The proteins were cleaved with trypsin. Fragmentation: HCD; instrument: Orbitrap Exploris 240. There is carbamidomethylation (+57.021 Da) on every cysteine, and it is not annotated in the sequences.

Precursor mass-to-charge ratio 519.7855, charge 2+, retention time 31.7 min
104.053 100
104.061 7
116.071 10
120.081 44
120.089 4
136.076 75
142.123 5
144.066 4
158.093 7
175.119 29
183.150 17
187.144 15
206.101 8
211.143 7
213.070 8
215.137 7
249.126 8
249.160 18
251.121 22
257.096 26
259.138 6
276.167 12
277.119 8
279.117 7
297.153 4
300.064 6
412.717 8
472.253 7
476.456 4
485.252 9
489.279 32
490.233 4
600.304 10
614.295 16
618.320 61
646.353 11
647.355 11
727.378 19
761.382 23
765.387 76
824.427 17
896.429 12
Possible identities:
1. ITPLEFYR | confident
Calculated mass: 1037.5546 Da; Backbone bonds with an ion: 5 of 7; Precursor neutral mass: 1037.556 Da; Stretches of unproven order: I1-T2, F6-Y7
Interpreted peaks: 136.076 [Y immonium] | 120.081 [F immonium] | 175.119 [y1] | 727.378 [y5] | 824.427 [y6] | 614.295 [y4] | 187.144 [a2] | 485.252 [y3] | 412.717 [y6(2+)] | 158.093 [y1-17] | 215.137 [b2]